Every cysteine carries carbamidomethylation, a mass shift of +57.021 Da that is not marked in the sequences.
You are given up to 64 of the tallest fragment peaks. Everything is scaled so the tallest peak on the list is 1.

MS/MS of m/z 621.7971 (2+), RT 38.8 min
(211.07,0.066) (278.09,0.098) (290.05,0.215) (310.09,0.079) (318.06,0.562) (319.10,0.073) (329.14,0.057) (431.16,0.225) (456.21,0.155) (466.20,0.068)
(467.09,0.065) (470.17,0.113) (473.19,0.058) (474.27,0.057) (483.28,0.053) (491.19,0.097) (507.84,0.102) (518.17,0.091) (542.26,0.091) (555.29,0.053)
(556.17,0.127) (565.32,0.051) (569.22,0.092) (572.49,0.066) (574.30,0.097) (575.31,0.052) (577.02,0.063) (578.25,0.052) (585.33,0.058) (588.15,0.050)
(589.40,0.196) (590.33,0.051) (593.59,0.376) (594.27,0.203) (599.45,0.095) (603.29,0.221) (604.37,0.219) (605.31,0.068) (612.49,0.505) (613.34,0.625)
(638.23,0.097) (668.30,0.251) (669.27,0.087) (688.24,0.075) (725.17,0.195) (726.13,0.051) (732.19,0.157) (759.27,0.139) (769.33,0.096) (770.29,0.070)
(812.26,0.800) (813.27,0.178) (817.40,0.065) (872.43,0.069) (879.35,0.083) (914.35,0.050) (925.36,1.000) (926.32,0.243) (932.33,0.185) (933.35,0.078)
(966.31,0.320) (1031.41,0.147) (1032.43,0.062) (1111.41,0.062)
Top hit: MWISSFEQSK
Certainty: 0.99
Modified residues: none
Mass error: +3.7 ppm
Explained intensity: 45%
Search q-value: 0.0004
Peak labels:
* 290.05 = a_2
* 318.06 = b_2
* 431.16 = b_3
* 473.19 = y_4-H2O
* 491.19 = y_4
* 518.17 = b_4
* 556.17 = y_9++
* 588.15 = b_5-NH3
* 612.49 = precursor-H2O++
* 638.23 = y_5
* 725.17 = y_6
* 726.13 = y_6 13C
* 812.26 = y_7
* 813.27 = y_7 13C
* 925.36 = y_8
* 926.32 = y_8 13C
* 1111.41 = y_9

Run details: Sample conditions: run type: standard; material: synthetic tryptic peptide pool. These are CID spectra acquired on Orbitrap Fusion ETD. Low-resolution MS/MS; allow 0.5 m/z on fragment masses. These are synthetic peptides, not a digest.